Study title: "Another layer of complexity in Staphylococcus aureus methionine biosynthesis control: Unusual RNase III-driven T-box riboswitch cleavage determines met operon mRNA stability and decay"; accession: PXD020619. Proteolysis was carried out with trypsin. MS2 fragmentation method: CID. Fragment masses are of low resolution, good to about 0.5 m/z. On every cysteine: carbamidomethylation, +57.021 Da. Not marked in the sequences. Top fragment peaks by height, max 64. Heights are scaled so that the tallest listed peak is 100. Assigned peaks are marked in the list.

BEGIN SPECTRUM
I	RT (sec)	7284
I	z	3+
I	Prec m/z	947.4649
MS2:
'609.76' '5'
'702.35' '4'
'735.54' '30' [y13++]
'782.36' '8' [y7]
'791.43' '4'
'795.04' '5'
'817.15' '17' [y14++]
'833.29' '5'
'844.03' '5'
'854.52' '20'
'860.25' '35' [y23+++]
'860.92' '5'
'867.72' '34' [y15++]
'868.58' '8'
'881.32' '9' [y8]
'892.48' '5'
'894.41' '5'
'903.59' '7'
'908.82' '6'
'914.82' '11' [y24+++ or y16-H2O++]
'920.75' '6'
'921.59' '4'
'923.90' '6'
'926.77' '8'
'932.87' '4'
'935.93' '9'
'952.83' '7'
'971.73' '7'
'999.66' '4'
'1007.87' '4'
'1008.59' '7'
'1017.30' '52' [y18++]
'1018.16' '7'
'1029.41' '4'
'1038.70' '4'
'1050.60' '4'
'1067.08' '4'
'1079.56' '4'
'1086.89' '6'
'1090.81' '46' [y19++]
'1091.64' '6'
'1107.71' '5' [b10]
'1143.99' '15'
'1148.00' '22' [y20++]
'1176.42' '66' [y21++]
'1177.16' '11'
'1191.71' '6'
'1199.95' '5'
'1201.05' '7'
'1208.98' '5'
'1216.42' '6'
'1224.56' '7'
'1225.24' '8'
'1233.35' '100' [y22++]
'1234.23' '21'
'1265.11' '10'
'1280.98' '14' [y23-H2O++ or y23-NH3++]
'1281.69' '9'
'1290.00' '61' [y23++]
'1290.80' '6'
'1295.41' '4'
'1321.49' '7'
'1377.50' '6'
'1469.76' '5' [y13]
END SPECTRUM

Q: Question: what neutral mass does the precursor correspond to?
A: It is 2839.373 Da, since (m/z − 1.00728) × 3 gives that value.

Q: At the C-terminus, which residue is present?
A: Lysine (K).

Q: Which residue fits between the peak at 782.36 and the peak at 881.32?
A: The spacing of 98.96 matches valine (V), whose residue mass is 99.07.

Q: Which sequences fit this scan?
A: VYLNGNFEGITYPESFKVFGSEQSK
Probability: 0.99

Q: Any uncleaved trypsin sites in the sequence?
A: Yes, 1: after K17.

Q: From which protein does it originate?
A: 2,3,4,5-tetrahydropyridine-2,6-dicarboxylate N-acetyltransferase (dapH, A6QGU8), residues 25 to 49.